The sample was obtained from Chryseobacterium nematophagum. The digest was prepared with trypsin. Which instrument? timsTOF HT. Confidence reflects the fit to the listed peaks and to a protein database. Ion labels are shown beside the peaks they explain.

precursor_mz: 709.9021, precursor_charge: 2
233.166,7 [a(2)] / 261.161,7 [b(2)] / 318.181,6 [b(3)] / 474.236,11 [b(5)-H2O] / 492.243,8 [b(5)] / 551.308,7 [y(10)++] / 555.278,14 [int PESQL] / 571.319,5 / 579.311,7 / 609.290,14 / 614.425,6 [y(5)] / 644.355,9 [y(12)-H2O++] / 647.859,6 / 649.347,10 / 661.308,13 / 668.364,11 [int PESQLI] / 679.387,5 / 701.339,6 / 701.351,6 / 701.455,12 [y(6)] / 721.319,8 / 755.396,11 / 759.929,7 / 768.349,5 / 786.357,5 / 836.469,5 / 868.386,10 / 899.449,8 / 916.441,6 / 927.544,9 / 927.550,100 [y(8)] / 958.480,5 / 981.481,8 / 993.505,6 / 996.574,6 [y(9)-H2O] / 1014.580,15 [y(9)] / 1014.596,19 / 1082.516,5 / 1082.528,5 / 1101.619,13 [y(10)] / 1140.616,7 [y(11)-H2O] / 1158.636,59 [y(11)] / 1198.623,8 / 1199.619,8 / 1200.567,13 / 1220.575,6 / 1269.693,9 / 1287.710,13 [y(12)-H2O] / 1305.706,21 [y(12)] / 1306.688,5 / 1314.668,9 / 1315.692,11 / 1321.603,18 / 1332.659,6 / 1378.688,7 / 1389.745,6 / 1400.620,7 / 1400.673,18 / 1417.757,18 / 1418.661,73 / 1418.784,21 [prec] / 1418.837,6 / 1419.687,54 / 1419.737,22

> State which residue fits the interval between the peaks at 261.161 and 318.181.
A difference of 57.020 is observed; it matches glycine (G), residue mass 57.021.

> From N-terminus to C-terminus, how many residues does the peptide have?
Peptide length = 13 residues.

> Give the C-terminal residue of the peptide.
That is lysine (K).

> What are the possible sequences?
  LFGSSPESQLIIK, 0.99

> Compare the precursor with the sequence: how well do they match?
Compared with the calculated m/z (709.8981), the error amounts to +5.6 ppm.

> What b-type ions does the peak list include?
b2, b3 and b5.

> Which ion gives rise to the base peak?
m/z 927.550, ion y(8), the last 8 residues (PESQLIIK), charge 1+.

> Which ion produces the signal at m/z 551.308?
What appears at m/z 551.308 is y(10)++, namely the last 10 residues (SSPESQLIIK), charge 2+.